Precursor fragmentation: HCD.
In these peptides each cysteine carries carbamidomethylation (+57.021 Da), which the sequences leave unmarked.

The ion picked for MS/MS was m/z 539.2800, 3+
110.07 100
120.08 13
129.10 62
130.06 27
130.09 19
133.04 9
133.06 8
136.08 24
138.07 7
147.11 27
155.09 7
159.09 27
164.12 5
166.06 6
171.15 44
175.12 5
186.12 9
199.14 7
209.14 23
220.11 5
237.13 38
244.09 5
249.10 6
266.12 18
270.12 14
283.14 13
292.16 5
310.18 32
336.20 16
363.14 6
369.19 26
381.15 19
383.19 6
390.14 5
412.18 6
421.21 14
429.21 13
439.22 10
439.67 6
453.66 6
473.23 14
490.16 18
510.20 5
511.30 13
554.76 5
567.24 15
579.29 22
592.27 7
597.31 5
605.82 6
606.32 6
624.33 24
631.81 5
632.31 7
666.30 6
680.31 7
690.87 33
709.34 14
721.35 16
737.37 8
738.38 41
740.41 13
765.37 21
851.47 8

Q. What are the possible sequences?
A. VVHQDWLNGKEYK [99%]

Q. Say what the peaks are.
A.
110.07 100 imm H
120.08 13 unassigned
129.10 62 y1-H2O
130.06 27 unassigned
130.09 19 y1-NH3
133.04 9 unassigned
133.06 8 unassigned
136.08 24 imm Y
138.07 7 unassigned
147.11 27 y1
155.09 7 unassigned
159.09 27 imm W
164.12 5 unassigned
166.06 6 unassigned
171.15 44 a2
175.12 5 unassigned
186.12 9 GK internal
199.14 7 b2
209.14 23 VH-CO internal
220.11 5 unassigned
237.13 38 VH internal
244.09 5 QD internal
249.10 6 unassigned
266.12 18 HQ internal
270.12 14 unassigned
283.14 13 unassigned
292.16 5 y2-H2O
310.18 32 y2
336.20 16 b3
363.14 6 unassigned
369.19 26 unassigned
381.15 19 HQD internal
383.19 6 b6^2
390.14 5 unassigned
412.18 6 unassigned
421.21 14 y3-H2O
429.21 13 NGKE internal
439.22 10 y3
439.67 6 unassigned
453.66 6 unassigned
473.23 14 y11^3
490.16 18 unassigned
510.20 5 unassigned
511.30 13 unassigned
554.76 5 unassigned
567.24 15 unassigned
579.29 22 b5
592.27 7 unassigned
597.31 5 unassigned
605.82 6 unassigned
606.32 6 y5-H2O
624.33 24 y5
631.81 5 y10-H2O^2
632.31 7 y10-NH3^2
666.30 6 unassigned
680.31 7 unassigned
690.87 33 unassigned
709.34 14 y11^2
721.35 16 y6-NH3
737.37 8 a6
738.38 41 y6
740.41 13 unassigned
765.37 21 b6
851.47 8 unassigned